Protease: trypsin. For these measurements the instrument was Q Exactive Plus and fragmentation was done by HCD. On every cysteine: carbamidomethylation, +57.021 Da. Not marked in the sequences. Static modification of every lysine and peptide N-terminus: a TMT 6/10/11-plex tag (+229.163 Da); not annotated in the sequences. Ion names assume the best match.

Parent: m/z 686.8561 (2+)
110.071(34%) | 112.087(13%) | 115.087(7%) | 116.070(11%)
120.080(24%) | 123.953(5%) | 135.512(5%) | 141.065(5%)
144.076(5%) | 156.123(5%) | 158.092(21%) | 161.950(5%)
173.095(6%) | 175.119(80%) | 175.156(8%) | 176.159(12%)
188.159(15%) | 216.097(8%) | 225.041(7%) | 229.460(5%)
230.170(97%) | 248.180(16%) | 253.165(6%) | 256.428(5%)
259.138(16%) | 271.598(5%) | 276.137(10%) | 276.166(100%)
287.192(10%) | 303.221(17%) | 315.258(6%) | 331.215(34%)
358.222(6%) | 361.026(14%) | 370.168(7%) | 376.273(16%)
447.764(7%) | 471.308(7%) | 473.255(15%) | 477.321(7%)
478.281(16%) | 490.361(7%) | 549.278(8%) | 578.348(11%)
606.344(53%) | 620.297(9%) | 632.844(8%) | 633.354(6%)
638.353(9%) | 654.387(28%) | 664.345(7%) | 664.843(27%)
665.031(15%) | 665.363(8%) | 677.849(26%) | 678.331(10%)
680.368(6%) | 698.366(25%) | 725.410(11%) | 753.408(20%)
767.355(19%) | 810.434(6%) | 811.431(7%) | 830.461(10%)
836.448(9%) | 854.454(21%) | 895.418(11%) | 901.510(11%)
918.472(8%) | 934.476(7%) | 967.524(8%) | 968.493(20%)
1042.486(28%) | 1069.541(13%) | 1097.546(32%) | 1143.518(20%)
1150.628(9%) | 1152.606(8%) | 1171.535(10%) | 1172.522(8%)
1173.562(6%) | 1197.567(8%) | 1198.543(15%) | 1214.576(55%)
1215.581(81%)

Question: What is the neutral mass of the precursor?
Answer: 1371.698 Da, found by subtracting 1.00728 from the m/z and multiplying the difference by 2.

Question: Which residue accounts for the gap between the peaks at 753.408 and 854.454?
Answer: The residue matching the gap of 101.046 is threonine (T), residue mass 101.048.

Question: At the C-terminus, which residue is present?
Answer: R, arginine.

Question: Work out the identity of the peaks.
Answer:
m/z 175.119: y1 +R
m/z 276.166: y2 +T
m/z 620.297: y5 +TNE
m/z 767.355: y6 +F
m/z 895.418: y7 +Q
m/z 1042.486: y8 +F
m/z 331.215: b1 +T
m/z 478.281: b2 +F
m/z 606.344: b3 +Q
m/z 753.408: b4 +F
m/z 854.454: b5 +T
m/z 968.493: b6 +N
m/z 1097.546: b7 +E
m/z 158.092: y1-NH3
m/z 259.138: y2-NH3
m/z 836.448: b5-H2O
m/z 303.221: a1
m/z 578.348: a3
m/z 725.410: a4
m/z 1069.541: a7
m/z 677.849: p-H2O 2+
m/z 678.331: p-NH3 2+
m/z 216.097: internal TN
m/z 112.087: immonium R-NH3
m/z 120.080: immonium F
m/z 230.170: whole tag

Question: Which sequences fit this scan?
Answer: TFQFTNETR (99%)

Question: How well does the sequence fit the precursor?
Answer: Against the calculated m/z of 686.8566, the error is -0.7 ppm.

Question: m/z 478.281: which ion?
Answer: For m/z 478.281, the assignment is b2: the first 2 residues (TF), charge 1+.